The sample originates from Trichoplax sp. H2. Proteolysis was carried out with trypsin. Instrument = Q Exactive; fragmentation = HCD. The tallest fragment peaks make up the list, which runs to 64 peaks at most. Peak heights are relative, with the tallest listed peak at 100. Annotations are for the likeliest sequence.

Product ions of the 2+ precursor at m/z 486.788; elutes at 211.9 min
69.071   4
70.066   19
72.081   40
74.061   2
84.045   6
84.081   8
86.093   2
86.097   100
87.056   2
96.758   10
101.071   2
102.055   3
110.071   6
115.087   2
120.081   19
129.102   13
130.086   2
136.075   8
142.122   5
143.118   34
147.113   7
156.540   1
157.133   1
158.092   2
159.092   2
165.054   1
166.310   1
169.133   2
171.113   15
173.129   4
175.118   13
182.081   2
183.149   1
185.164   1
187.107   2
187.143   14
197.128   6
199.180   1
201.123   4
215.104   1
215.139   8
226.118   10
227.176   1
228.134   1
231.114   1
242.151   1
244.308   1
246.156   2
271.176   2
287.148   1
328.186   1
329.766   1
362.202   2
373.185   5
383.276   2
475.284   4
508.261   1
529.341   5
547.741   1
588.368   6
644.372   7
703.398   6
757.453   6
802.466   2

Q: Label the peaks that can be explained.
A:
- 86.10: imm(L/I)
- 72.08: imm(V)
- 143.12: a2
- 171.11: b2
- 129.10: y1-H2O
- 84.08: imm(K-NH3)
- 147.11: y1
- 703.40: y6
- 588.37: y5
- 475.28: y4
- 87.06: imm(N)
- 74.06: imm(T)
- 362.20: y3
- 187.11: int VD-CO
- 802.47: y7
- 130.09: y1-NH3
- 228.13: int LN
- 227.18: int LL
- 328.19: int LVD
- 215.10: int VD
- 199.18: int LL-CO

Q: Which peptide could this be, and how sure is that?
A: {"GLVDLLNTK": "very strong, 99%"}

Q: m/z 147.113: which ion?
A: Assignment for m/z 147.113: y1, i.e. the last residue (K), charge 1+.

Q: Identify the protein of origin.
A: V-type proton ATPase subunit H (TRIADDRAFT_36227, B3S152, Trichoplax adhaerens), residues 191 to 199.

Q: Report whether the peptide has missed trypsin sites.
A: Zero.

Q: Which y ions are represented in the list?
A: y1, y3, y4, y5, y6 and y7.